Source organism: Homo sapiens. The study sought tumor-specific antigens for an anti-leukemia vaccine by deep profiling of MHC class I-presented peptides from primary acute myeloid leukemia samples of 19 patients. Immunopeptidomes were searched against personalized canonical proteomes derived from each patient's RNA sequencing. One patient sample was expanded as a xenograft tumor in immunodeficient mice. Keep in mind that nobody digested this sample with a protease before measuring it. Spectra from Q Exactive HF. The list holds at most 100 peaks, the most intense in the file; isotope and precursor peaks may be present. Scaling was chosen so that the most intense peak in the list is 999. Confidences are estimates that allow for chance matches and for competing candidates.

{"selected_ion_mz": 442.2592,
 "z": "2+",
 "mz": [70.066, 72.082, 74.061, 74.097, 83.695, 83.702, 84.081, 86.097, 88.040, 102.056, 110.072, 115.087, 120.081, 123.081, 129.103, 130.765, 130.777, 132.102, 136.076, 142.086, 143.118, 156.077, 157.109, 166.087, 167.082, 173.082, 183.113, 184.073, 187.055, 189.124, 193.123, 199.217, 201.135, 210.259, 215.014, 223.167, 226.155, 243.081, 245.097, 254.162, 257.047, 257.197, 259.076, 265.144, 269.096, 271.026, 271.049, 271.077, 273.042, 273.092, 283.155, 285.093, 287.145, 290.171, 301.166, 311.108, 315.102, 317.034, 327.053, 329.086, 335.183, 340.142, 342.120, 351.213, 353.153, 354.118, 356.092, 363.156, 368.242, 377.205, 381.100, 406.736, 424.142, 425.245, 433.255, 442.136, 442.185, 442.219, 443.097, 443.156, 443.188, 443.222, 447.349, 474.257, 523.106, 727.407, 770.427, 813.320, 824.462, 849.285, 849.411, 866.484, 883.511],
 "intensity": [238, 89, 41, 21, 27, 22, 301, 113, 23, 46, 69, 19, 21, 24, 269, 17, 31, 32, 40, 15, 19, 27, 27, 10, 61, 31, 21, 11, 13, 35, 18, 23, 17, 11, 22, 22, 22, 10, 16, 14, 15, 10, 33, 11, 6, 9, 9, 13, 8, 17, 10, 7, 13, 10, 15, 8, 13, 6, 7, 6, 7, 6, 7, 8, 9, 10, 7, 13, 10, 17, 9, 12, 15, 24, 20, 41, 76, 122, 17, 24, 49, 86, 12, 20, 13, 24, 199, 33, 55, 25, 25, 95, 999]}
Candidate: RPRPSTGL (90%)
Mods: none
Elemental formula: C37H66N14O11
Calculated mass: 882.5035 Da
Mass error: +0.3 ppm
Intensity explained: 37%
Cleavages seen: 7 of 7
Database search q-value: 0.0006
Protein: Kelch-like protein 21 (KLHL21, Q9UJP4)
Species: Homo sapiens
Measured neutral mass: 882.504 Da
Order not fixed by the main ion series: none
Fragment matches:
m/z 883.511: parent
m/z 70.066: imm. P
m/z 86.097: imm. L/I
m/z 74.061: imm. T
m/z 189.124: y2
m/z 132.102: y1
m/z 727.407: y7
m/z 433.255: parent-18(2+)
m/z 474.257: y5
m/z 377.205: y4
m/z 254.162: b2
m/z 290.171: y3